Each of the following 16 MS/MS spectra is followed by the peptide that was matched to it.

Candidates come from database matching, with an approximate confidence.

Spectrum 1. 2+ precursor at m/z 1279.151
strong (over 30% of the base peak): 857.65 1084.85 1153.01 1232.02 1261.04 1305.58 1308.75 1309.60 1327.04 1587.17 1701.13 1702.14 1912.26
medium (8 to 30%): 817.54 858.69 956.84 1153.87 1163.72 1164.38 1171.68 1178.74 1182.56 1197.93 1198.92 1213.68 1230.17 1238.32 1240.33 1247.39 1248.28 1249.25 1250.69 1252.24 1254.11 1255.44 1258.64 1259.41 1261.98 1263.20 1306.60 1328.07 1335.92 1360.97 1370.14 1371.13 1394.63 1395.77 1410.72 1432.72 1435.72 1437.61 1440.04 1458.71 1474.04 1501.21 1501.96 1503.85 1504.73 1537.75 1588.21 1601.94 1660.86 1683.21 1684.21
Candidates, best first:
1. DDLQSSPEVFIEIGAVPELLEEK	fairly high
Mods: none
Neutral mass: 2556.287 Da
Assigned peaks: {"y7": 857.65, "y8": 956.84, "y10": 1084.85, "y11": 1197.93, "y12": 1327.04, "y13": 1440.04, "y14": 1587.17, "y17": 1912.26, "y21²⁺": 1164.38, "b11": 1232.02, "b12": 1360.97, "b13": 1474.04, "b15": 1601.94, "b16": 1701.13, "b16-H2O": 1683.21, "y7 M+1": 858.69, "y11 M+1": 1198.92, "y12 M+1": 1328.07, "y14 M+1": 1588.21, "b16-H2O M+1": 1684.21, "b16 M+1": 1702.14}

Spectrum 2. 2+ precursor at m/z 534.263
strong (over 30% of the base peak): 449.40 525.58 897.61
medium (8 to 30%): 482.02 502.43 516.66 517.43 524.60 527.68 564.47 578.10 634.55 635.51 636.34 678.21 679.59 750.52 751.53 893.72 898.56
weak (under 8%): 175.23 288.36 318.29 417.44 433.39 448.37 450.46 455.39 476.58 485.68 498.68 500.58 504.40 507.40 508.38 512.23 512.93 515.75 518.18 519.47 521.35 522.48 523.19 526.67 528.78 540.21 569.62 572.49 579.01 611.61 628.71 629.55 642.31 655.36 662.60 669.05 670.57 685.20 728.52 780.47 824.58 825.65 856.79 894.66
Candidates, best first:
1. AVFDAM[Oxidation]EIR	high
Mods: oxidation on M6
Neutral mass: 1066.511 Da
Assigned peaks: {"y1": 175.23, "y2": 288.36, "y3": 417.44, "y4": 564.47, "y5": 635.51, "y6": 750.52, "y7": 897.61, "y7²⁺": 449.40, "b4": 433.39, "b5": 504.40, "b7": 780.47, "b8": 893.72, "prec-H2O²⁺": 525.58, "y5 M+1": 636.34, "y6 M+1": 751.53, "b8 M+1": 894.66, "y7 M+1": 898.56}

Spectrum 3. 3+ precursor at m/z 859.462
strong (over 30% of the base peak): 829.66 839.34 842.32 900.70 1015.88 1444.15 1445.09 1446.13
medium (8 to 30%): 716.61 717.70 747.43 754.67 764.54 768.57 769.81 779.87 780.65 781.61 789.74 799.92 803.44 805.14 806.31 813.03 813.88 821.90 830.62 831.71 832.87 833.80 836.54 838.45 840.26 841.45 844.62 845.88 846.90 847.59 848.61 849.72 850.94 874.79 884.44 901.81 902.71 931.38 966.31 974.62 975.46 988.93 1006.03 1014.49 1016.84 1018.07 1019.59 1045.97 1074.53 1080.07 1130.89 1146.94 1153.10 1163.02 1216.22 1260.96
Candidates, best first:
1. FGTLIADLAIDSVNM[Oxidation]VAIDLGNGLK	fairly high
Mods: oxidation on M15
Neutral mass: 2575.364 Da
Assigned peaks: {"y7": 716.61, "y8": 829.66, "y9": 900.70, "y11": 1146.94, "y15²⁺": 781.61, "b8": 831.71, "b10": 1015.88, "b15²⁺": 789.74, "b16²⁺": 839.34, "b17²⁺": 874.79, "b18²⁺": 931.38, "b19²⁺": 988.93, "b22²⁺ or b11": 1130.89, "y7 M+1": 717.70, "y8 M+1": 830.62, "y9 M+1": 901.81, "b10 M+1": 1016.84}

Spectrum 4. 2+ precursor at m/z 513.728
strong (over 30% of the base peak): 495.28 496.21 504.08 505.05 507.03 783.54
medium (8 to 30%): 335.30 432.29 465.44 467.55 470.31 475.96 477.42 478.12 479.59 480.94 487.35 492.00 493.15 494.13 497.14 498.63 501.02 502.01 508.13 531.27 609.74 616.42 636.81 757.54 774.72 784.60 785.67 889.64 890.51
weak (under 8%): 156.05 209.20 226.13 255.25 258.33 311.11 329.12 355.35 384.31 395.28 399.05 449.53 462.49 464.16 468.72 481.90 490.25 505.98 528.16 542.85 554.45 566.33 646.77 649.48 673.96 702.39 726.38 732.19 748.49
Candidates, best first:
1. HDQDGTEPK	high
Mods: none
Neutral mass: 1025.441 Da
Assigned peaks: {"y5": 531.27, "y7": 774.72, "y8": 889.64, "b4": 496.21, "b7": 783.54, "y3-H2O": 355.35, "y7-NH3": 757.54, "prec-H2O²⁺": 505.05, "b4 M+1": 497.14, "b7 M+1": 784.60}

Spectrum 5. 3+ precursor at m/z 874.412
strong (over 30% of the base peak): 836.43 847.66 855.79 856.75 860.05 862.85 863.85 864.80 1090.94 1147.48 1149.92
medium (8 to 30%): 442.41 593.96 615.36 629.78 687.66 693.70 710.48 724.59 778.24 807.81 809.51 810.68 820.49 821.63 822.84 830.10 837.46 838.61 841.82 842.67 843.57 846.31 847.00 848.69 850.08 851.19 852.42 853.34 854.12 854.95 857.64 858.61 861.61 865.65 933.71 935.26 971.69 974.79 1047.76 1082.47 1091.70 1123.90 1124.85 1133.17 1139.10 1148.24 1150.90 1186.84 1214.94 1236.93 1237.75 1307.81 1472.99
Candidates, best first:
1. DRQEAEELSGAQASPETDQHLPGR	fairly high
Mods: none
Neutral mass: 2620.214 Da
Assigned peaks: {"y4": 442.41, "y10": 1149.92, "y11": 1236.93, "y12": 1307.81, "y23³⁺": 836.43, "b7": 858.61, "b8": 971.69, "b11": 1186.84, "b11²⁺": 593.96, "b13²⁺": 693.70, "b14": 1472.99, "b16²⁺": 850.08, "b20²⁺": 1090.94, "b21²⁺": 1147.48, "y10 M+1": 1150.90, "y11 M+1": 1237.75}

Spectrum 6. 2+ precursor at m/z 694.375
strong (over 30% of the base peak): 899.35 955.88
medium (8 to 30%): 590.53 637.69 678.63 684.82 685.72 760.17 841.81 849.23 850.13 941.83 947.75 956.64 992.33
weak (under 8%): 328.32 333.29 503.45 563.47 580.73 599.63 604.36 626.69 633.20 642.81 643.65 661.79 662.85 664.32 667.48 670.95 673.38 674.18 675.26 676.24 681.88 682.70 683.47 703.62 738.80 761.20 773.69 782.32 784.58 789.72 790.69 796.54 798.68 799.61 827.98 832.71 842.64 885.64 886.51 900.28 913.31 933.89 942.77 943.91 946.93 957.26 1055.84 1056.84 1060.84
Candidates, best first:
1. DIVIDEISGLSAR	fairly high
Mods: none
Protein's organism: Selaginella moellendorffii
Neutral mass: 1386.735 Da
Assigned peaks: {"y5": 503.45, "y6": 590.53, "y7": 703.62, "y8": 832.71, "y9": 947.75, "y10": 1060.84, "b7": 798.68, "b8": 885.64, "b10": 1055.84, "b6-H2O": 667.48, "b7 M+1": 799.61, "b8 M+1": 886.51, "b10 M+1": 1056.84}

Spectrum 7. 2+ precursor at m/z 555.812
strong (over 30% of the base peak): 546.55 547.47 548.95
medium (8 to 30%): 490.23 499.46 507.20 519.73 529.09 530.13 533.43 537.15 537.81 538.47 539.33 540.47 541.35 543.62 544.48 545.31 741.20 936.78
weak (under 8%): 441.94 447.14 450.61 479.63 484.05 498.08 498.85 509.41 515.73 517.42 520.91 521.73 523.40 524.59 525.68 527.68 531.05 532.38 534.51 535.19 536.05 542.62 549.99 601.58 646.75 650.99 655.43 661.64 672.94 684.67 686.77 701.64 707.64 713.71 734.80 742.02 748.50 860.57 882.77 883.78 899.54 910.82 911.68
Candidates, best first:
1. NPPVRPFQR	fairly high
Mods: none
Protein's organism: Selaginella moellendorffii
Neutral mass: 1109.609 Da
Assigned peaks: {"y7": 899.54, "prec-H2O²⁺": 546.55}

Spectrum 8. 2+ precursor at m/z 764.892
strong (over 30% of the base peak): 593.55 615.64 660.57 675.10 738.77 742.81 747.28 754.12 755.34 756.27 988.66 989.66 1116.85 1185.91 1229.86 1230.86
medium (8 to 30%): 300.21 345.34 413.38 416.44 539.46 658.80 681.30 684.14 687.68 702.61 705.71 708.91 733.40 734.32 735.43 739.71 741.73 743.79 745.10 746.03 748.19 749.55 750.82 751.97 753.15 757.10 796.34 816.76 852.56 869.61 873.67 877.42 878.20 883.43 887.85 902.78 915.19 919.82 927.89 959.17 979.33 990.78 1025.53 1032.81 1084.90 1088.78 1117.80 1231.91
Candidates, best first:
1. LWLQDNVEDAGLR	high
Mods: none
Neutral mass: 1527.769 Da
Assigned peaks: {"y3": 345.34, "y4": 416.44, "y6": 660.57, "y8": 873.67, "y9": 988.66, "y10": 1116.85, "y11": 1229.86, "y11²⁺": 615.64, "b3": 413.38, "b7": 869.61, "b7-NH3": 852.56, "prec-H2O²⁺": 756.27, "y10 M+1": 1117.80, "y11 M+1": 1230.86}

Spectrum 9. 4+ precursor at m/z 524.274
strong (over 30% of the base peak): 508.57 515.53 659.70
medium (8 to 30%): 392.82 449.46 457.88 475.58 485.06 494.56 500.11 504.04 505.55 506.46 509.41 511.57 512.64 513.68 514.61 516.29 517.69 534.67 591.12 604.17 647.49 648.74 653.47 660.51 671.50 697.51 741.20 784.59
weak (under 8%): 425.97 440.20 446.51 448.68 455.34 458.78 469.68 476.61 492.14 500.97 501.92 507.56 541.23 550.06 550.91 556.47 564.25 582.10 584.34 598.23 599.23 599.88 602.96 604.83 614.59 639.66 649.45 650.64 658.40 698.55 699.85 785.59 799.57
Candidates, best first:
1. HM[Oxidation]GLTDKDIVALSGGHTLGR	high
Mods: oxidation on M2
Neutral mass: 2093.067 Da
Assigned peaks: {"y7": 697.51, "y8": 784.59, "y8²⁺": 392.82, "y10²⁺": 485.06, "y11²⁺": 534.67, "y12²⁺": 591.12, "y13²⁺": 648.74, "b4": 455.34, "b8²⁺": 457.88, "y7 M+1": 698.55, "y8 M+1": 785.59}

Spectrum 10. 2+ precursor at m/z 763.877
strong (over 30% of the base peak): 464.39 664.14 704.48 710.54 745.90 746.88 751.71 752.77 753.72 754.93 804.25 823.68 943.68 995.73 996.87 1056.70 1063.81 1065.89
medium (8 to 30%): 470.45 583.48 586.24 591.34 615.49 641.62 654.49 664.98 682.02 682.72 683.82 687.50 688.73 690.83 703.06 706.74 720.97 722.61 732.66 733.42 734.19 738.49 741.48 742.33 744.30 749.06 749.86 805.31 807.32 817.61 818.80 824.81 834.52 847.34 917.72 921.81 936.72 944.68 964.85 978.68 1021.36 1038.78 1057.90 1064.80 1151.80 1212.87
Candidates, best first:
1. NAEFEIIFVSSDR	high
Mods: none
Neutral mass: 1525.739 Da
Assigned peaks: {"y4": 464.39, "y6": 710.54, "y7": 823.68, "y8": 936.72, "y9": 1065.89, "y10": 1212.87, "b5": 591.34, "b6": 704.48, "b7": 817.61, "b9": 1063.81, "b6-NH3": 687.50, "prec-H2O²⁺": 754.93, "b7 M+1": 818.80, "y7 M+1": 824.81, "b9 M+1": 1064.80}

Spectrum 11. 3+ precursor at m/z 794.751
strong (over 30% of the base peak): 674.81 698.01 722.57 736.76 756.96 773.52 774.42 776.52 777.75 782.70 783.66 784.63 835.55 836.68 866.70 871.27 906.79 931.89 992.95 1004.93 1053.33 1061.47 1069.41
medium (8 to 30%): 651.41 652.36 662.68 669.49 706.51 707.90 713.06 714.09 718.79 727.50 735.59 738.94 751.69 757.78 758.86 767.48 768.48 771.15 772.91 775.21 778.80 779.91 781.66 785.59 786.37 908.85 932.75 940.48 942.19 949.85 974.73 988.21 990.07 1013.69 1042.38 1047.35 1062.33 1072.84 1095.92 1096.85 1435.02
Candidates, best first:
1. FLFLGAGEAGTGIAEIIAM[Oxidation]EISR	fairly high
Mods: oxidation on M19
Neutral mass: 2381.231 Da
Assigned peaks: {"y5": 651.41, "y6": 722.57, "y14²⁺": 738.94, "y19²⁺": 931.89, "y20²⁺": 988.21, "b7": 706.51, "b9": 906.79, "b15": 1435.02, "b18²⁺": 866.70, "b19²⁺": 940.48, "b20²⁺": 1004.93, "b21²⁺": 1061.47, "b22-H2O²⁺": 1095.92, "y7 or b8": 835.55}

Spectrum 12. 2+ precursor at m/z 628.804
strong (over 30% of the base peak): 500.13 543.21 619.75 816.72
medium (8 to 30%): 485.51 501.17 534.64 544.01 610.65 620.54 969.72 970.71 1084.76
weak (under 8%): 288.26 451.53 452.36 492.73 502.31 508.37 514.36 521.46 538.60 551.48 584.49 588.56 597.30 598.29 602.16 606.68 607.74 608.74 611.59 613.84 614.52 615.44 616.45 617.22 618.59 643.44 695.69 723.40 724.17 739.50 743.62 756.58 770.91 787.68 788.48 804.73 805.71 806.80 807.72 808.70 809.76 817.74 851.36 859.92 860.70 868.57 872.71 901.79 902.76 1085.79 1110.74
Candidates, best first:
1. TADPEELPDAAK	high
Mods: none
Neutral mass: 1255.593 Da
Assigned peaks: {"y6": 614.52, "y7": 743.62, "y8": 872.71, "y9": 969.72, "y9²⁺": 485.51, "y10": 1084.76, "y10²⁺": 543.21, "b3": 288.26, "b5": 514.36, "b6": 643.44, "b7": 756.58, "b11": 1110.74, "prec-H2O²⁺": 619.75, "y9 M+1": 970.71, "y10 M+1": 1085.79}

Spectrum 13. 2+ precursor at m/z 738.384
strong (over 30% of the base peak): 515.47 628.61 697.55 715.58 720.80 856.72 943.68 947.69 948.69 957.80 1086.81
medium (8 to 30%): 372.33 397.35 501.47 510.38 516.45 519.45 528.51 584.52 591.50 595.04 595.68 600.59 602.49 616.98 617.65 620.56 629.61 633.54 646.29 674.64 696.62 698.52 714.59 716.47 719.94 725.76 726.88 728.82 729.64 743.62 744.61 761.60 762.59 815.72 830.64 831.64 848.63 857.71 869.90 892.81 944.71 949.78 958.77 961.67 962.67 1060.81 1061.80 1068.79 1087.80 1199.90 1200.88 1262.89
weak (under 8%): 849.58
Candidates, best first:
1. EFIETLDLPEAAK	high
Mods: none
Neutral mass: 1474.753 Da
Assigned peaks: {"y5": 515.47, "y6": 628.61, "y7": 743.62, "y8": 856.72, "y9": 957.80, "y10": 1086.81, "y11": 1199.90, "y11²⁺": 600.59, "b4": 519.45, "b5": 620.56, "b7": 848.63, "b8": 961.67, "y10-H2O": 1068.79, "b4-H2O": 501.47, "b5-H2O": 602.49, "b6-H2O": 715.58, "b7-H2O": 830.64, "b8-H2O": 943.68, "b3-H2O or y7²⁺": 372.33, "prec-H2O²⁺": 729.64, "y5 M+1": 516.45, "y6 M+1": 629.61, "b6-H2O M+1": 716.47, "b7-H2O M+1": 831.64, "b7 M+1": 849.58, "y8 M+1": 857.71, "b8-H2O M+1": 944.71, "y9 M+1": 958.77, "b8 M+1": 962.67, "y10 M+1": 1087.80, "y11 M+1": 1200.88}

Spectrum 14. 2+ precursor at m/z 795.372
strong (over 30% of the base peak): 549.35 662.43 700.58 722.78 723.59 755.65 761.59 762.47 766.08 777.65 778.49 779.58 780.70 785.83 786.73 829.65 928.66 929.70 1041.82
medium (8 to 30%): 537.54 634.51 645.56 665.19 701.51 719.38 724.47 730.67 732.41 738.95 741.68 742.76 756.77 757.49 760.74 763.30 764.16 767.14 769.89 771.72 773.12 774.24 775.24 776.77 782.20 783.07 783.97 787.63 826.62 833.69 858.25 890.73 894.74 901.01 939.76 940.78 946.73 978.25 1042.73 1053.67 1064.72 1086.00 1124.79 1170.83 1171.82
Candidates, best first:
1. [Gln->pyro-Glu]-QGNHEIVEYAYQR	high
Mods: cyclisation to pyroglutamate on the N-terminus
Neutral mass: 1588.729 Da
Assigned peaks: {"y4": 537.54, "y5": 700.58, "y6": 829.65, "y7": 928.66, "y8": 1041.82, "y9": 1170.83, "b5": 549.35, "b6": 662.43, "b7": 761.59, "b9": 1053.67, "b10": 1124.79, "prec-H2O²⁺": 786.73, "y5 M+1": 701.51, "y7 M+1": 929.70, "y8 M+1": 1042.73, "y9 M+1": 1171.82}

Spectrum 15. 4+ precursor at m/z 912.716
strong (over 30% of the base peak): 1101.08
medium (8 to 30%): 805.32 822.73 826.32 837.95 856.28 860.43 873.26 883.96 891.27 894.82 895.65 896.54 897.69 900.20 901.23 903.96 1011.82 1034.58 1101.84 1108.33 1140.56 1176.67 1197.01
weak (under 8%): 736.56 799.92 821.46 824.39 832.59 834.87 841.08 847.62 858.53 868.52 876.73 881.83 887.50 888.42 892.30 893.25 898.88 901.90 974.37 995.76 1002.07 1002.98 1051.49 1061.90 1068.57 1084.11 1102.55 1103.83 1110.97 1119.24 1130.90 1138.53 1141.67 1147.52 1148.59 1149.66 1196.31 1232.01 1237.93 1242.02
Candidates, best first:
1. DIIRPPSKDEFNDVYIVYELMDTDLHQIIR	fairly high
Mods: none
Protein's organism: Selaginella moellendorffii
Neutral mass: 3646.835 Da
Assigned peaks: {"y16²⁺": 1011.82, "b15²⁺": 895.65}

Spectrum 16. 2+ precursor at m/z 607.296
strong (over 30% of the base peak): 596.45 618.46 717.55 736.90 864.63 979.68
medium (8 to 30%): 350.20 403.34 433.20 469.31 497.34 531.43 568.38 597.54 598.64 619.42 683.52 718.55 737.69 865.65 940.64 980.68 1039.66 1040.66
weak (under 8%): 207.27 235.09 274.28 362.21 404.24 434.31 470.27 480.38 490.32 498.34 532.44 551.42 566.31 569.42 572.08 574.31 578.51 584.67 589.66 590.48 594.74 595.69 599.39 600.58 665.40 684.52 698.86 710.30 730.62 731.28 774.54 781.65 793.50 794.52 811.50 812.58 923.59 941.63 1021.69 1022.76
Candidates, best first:
1. AYDFVSQEVR	high
Mods: none
Protein's organism: Selaginella moellendorffii
Neutral mass: 1212.577 Da
Assigned peaks: {"y2": 274.28, "y3": 403.34, "y4": 531.43, "y5": 618.46, "y6": 717.55, "y7": 864.63, "y7²⁺": 433.20, "y8": 979.68, "y9²⁺": 572.08, "b3": 350.20, "b4": 497.34, "b5": 596.45, "b6": 683.52, "b7": 811.50, "b8": 940.64, "b9": 1039.66, "b5-H2O": 578.51, "b6-H2O": 665.40, "b7-H2O": 793.50, "b8-NH3": 923.59, "b9-H2O": 1021.69, "a2": 207.27, "a4": 469.31, "a5": 568.38, "prec-H2O²⁺": 598.64, "y3 M+1": 404.24, "b4 M+1": 498.34, "y4 M+1": 532.44, "b5 M+1": 597.54, "y5 M+1": 619.42, "b6 M+1": 684.52, "y6 M+1": 718.55, "b7 M+1": 812.58, "y7 M+1": 865.65, "b8 M+1": 941.63, "y8 M+1": 980.68, "b9-H2O M+1": 1022.76, "b9 M+1": 1040.66}

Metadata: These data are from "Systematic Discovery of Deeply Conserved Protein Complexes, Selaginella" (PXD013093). The origin of the sample is Selaginella moellendorffii. Protein digestion was performed with trypsin. Tandem mass spectra were obtained on Orbitrap Fusion Lumos. MS2 resolution: low (0.5 m/z tolerance).